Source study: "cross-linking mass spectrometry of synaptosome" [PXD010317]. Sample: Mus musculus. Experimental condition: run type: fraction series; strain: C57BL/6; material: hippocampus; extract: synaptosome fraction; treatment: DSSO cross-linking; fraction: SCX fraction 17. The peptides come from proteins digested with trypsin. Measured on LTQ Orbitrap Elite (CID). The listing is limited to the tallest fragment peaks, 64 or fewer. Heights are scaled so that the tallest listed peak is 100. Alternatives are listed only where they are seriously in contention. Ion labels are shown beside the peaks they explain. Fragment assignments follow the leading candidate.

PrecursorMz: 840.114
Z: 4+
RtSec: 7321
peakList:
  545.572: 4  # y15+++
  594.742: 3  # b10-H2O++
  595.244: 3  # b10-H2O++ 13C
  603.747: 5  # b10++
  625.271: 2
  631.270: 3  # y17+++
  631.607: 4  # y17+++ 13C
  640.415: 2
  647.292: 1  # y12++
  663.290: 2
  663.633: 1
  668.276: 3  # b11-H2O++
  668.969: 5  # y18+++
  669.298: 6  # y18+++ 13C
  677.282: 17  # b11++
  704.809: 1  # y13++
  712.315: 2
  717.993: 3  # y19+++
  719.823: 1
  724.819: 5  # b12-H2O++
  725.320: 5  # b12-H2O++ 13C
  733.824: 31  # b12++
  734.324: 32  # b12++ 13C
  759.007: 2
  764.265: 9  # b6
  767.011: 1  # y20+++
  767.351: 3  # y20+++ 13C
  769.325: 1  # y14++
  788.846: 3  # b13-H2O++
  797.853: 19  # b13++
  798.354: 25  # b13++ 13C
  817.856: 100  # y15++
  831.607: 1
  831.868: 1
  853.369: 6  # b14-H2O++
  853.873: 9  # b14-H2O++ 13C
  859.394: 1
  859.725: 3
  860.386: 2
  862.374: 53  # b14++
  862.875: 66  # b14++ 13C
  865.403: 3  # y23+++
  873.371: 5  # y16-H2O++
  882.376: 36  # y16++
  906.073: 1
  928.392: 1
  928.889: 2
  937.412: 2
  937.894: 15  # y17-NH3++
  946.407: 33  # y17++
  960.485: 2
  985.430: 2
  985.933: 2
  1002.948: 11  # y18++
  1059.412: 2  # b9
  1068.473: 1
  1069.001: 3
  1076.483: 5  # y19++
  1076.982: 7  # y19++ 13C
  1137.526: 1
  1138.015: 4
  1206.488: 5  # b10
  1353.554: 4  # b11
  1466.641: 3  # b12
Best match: SC(+57.02)SHYEPPTFFLQEPEDEDFEGVRN(+0.98)GGGR - 75%
Observed mass: 3356.427 Da